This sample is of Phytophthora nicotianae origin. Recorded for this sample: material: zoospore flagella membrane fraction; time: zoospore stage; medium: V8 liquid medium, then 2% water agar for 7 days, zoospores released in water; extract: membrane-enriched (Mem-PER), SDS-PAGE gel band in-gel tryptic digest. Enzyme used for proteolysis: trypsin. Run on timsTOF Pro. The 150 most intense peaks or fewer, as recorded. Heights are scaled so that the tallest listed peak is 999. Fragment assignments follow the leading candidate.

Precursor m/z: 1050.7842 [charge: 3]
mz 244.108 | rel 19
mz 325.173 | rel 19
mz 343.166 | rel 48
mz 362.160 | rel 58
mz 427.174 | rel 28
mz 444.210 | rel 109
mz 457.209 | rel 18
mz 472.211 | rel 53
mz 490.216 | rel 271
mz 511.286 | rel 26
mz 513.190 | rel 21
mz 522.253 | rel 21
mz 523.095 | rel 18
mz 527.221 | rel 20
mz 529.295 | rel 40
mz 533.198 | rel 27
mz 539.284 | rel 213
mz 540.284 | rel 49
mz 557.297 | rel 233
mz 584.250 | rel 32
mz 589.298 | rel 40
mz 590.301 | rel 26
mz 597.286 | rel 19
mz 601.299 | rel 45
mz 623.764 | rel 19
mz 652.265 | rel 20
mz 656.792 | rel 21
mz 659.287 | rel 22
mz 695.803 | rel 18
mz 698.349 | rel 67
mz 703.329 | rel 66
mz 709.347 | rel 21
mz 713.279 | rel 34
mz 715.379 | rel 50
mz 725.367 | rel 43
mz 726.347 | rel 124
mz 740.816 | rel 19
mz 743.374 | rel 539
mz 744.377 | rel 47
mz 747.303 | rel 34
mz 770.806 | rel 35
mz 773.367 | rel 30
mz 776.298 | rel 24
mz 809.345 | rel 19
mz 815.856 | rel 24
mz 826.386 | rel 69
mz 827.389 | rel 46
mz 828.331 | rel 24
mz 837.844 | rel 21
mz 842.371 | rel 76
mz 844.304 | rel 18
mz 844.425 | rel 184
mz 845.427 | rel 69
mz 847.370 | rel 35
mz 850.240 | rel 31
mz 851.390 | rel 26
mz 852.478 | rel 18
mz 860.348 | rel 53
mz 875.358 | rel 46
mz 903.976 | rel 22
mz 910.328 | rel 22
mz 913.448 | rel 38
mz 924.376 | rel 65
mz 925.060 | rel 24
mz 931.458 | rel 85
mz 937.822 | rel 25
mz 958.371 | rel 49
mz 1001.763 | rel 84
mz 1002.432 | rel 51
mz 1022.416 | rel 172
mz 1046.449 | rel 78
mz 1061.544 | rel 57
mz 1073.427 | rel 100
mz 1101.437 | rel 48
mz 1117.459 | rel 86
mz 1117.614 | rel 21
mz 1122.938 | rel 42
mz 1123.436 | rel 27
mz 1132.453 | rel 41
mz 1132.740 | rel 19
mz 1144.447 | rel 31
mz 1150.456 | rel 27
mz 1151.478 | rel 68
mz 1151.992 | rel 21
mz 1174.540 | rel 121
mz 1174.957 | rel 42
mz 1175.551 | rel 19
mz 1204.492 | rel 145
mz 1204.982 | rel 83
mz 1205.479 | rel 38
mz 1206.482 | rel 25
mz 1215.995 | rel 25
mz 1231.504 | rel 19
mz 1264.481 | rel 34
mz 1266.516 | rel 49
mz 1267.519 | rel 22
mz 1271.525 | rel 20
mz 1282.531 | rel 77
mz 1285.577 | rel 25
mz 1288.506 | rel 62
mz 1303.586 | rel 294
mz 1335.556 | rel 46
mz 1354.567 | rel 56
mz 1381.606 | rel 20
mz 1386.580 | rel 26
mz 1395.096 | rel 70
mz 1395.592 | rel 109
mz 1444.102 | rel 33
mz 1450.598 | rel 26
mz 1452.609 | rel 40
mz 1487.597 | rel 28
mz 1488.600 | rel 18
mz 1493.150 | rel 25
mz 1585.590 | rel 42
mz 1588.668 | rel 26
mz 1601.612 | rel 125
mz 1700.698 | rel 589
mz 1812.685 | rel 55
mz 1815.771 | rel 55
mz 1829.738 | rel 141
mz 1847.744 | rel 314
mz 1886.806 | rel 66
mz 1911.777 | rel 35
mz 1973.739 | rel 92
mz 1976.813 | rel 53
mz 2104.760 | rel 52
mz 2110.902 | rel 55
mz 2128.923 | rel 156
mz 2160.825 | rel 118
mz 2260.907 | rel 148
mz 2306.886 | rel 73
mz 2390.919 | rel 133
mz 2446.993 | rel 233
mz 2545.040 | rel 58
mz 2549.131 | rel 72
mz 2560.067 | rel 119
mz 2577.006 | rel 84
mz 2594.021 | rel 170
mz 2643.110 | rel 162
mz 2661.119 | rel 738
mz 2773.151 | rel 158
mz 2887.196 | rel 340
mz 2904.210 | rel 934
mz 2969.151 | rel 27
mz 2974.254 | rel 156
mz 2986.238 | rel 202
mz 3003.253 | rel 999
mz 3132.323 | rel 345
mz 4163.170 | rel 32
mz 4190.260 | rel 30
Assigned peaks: 3003.25 -> b27 | 2904.21 -> b26 | 2661.12 -> b24 | 743.37 -> b6 | 2887.20 -> b26-NH3 | 1847.74 -> y17 | 1303.59 -> b11 | 490.22 -> y4 | 557.30 -> b5 | 539.28 -> b5-H2O | 2986.24 -> b27-NH3 | 844.43 -> b7 | 1022.42 -> y9 | 2594.02 -> y23 | 2643.11 -> b24-H2O | 2128.92 -> b19 | 1829.74 -> y17-H2O | 2390.92 -> y22-NH3 | 726.35 -> b6-NH3 | 1174.54 -> b10 | 444.21 -> b4 | 931.46 -> b8 | 2577.01 -> y23-NH3 | 2306.89 -> y21 | 845.43 -> b7 iso1 | 1886.81 -> b17 | 703.33 -> y6 | 362.16 -> y3 | 2545.04 -> b23-NH3 | 2110.90 -> b19-H2O | 1815.77 -> b16 | 1976.81 -> y18 | 472.21 -> y4-H2O | 715.38 -> a6 | 540.28 -> b5-H2O iso1 | 343.17 -> b3 | 744.38 -> b6 iso1 | 1335.56 -> y12 | 725.37 -> b6-H2O | 1132.45 -> y10-H2O | 913.45 -> b8-H2O | 1150.46 -> y10 | 1386.58 -> y13-CH4SO | 1450.60 -> y13 | 1285.58 -> b11-H2O | 1175.55 -> b10 iso1 | 457.21 -> internal-NVQD
Leading candidate: DNLTLWTSDQEPDNADANQGDM[Oxidation]NVQDVE, almost certain
Elemental formula: C127H192N36O56S
Error: +9.6 ppm
Cleavages seen: 18 of 27
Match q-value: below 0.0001
Observed mass: 3149.331 Da